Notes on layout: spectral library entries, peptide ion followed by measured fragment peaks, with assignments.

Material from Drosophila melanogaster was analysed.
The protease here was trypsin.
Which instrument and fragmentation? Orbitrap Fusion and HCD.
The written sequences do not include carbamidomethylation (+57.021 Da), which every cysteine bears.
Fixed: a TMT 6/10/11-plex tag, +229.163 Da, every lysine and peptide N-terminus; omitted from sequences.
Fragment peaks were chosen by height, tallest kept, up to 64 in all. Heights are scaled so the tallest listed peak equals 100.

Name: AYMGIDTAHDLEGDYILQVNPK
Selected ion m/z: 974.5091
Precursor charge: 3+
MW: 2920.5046
|ProductMz|Relative (%)|label|
|:---|:---|:---|
|110.071|78.3|imm. H|
|120.081|6.1||
|136.075|19.2|imm. Y|
|181.108|5.1||
|227.959|12.9||
|230.170|41.4|tag ion|
|253.093|16.4|int. HD|
|273.212|4.4|a(1)|
|301.207|9.3|b(1)|
|324.130|6.6|int. AHD|
|331.218|4.5||
|376.275|33.4|y(1)|
|425.177|5.3|int. DTAH|
|464.271|8.8|b(2)|
|473.328|100.0|y(2)|
|516.281|4.2||
|570.344|5.7|y(3)-NH3|
|582.297|4.2||
|587.370|27.9|y(3)|
|595.309|15.3|b(3)|
|595.798|12.5||
|601.313|4.9||
|616.817|4.2||
|617.319|7.8||
|627.675|4.8||
|628.008|6.8||
|644.309|4.3||
|651.365|4.5|y(9)-NH3 2+|
|652.333|14.5|b(4)|
|652.809|37.9|b(10) 2+|
|653.310|62.3||
|667.268|7.1||
|686.437|15.6|y(4)|
|688.348|10.4||
|709.353|11.9|b(11) 2+|
|738.311|4.5||
|765.416|9.8|b(5)|
|773.875|9.9|b(12) 2+|
|774.374|20.6||
|801.431|9.5||
|812.471|5.1||
|814.497|8.9|y(5)|
|851.395|6.5||
|859.897|18.7|b(14) 2+|
|860.398|46.8||
|880.440|36.1|b(6)|
|918.926|5.0||
|927.580|16.0|y(6)|
|927.933|8.0||
|928.435|11.5||
|941.928|13.1||
|942.429|18.0||
|964.489|6.5||
|981.492|15.1|b(7)|
|982.493|17.7|b(7) iso1|
|1024.534|4.3|a(8)|
|1025.537|6.7||
|1034.519|6.6|b(8)-H2O|
|1052.528|22.0|b(8)|
|1053.531|25.4|b(8) iso1|
|1112.673|6.2||
|1207.571|4.3||
|1208.577|4.9||
|2240.156|4.6||
Estimated probability: 99%

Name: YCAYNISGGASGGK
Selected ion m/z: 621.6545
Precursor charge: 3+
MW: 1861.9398
|ProductMz|Relative (%)|label|
|:---|:---|:---|
|110.071|10.2||
|119.429|4.3||
|120.081|30.9||
|132.076|5.1||
|136.076|60.1|imm. Y|
|142.497|4.0||
|145.061|12.1|int. SG|
|145.861|3.2||
|159.076|4.3|int. AS|
|163.754|3.4||
|200.139|3.9|int. NI-CO|
|202.082|19.9|int. SGG|
|208.677|3.9||
|212.103|4.3||
|216.098|6.0|int. GAS|
|227.960|23.7||
|228.134|4.4|int. NI|
|230.169|45.2|tag ion|
|235.107|3.8|int. AY|
|243.109|7.7||
|248.180|5.1||
|251.437|3.9||
|267.150|5.6||
|277.135|6.6||
|278.113|12.2|int. YN|
|280.130|4.6||
|304.013|3.7||
|304.213|3.7||
|376.275|25.5|y(1)|
|393.233|10.6|b(1)|
|433.297|28.4|y(2)|
|447.313|14.6||
|463.308|7.2||
|489.360|7.1||
|490.318|50.6|y(3)|
|553.263|29.3|b(2)|
|557.361|7.0||
|562.339|10.5||
|563.343|14.2||
|575.031|4.3||
|577.350|66.7|y(4)|
|590.409|3.8||
|596.307|13.7|a(3)|
|624.301|75.3|b(3)|
|648.388|9.4|y(5)|
|705.407|9.0|y(6)|
|710.411|8.6||
|725.337|3.7||
|748.381|4.5||
|759.371|11.2|a(4)|
|762.429|21.4|y(7)|
|785.922|3.8||
|787.364|52.6|b(4)|
|849.462|26.1|y(8)|
|873.413|13.1|a(5)|
|901.407|100.0|b(5)|
|1013.148|3.6||
|1014.487|7.0|b(6)|
|1116.717|4.2||
|1188.071|4.2||
|1216.830|4.3||
Estimated probability: 99%

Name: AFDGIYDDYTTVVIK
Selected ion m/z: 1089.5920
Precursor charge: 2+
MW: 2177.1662
|ProductMz|Relative (%)|label|
|:---|:---|:---|
|110.071|10.8||
|120.081|10.5|imm. F|
|136.076|33.9|imm. Y|
|156.077|9.5||
|173.149|6.9||
|175.119|9.1||
|175.156|3.7||
|176.160|5.6||
|185.092|6.0||
|188.160|4.2||
|201.123|5.3|int. TV|
|227.958|15.6||
|230.170|100.0|tag ion|
|230.179|5.4||
|273.212|23.7|a(1)|
|279.097|4.5|int. YD|
|284.160|5.2||
|301.207|24.7|b(1)|
|348.155|4.4||
|376.275|60.8|y(1)|
|394.124|10.7|int. YDD|
|420.281|3.9|a(2)|
|448.275|9.2|b(2)|
|473.329|4.4||
|489.360|34.8|y(2)|
|491.317|3.9||
|519.242|4.0||
|563.302|66.6|b(3)|
|588.427|30.4|y(3)|
|620.324|24.6|b(4)|
|687.497|8.0|y(4)|
|705.412|19.6|a(5)|
|733.406|28.9|b(5)|
|788.545|6.2|y(5)|
|795.356|4.3||
|889.594|6.6|y(6)|
|890.594|7.7||
|896.472|9.6|b(6)|
|1011.500|19.8|b(7)|
|1052.655|7.9|y(7)|
|1068.464|4.6||
|1081.081|4.2|prec-NH3 2+|
|1126.524|27.5|b(8)|
|1127.526|29.9|b(8) iso1|
|1168.685|5.4||
|1283.705|4.1||
|1289.585|8.2|b(9)|
|1290.588|8.2|b(9) iso1|
|1373.629|4.6||
|1390.636|5.8|b(10)|
|1391.637|6.1|b(10) iso1|
|1446.771|5.4||
|1464.696|3.8||
|1473.669|4.3|b(11)-H2O|
|1474.675|9.1||
|1492.685|5.6||
|1573.743|4.8||
|1590.747|4.9|b(12)|
|1591.751|9.3|b(12) iso1|
|1616.878|10.9||
|1690.824|6.2||
|1950.012|3.7||
|2021.048|8.1||
|2239.597|4.1||
Estimated probability: 99%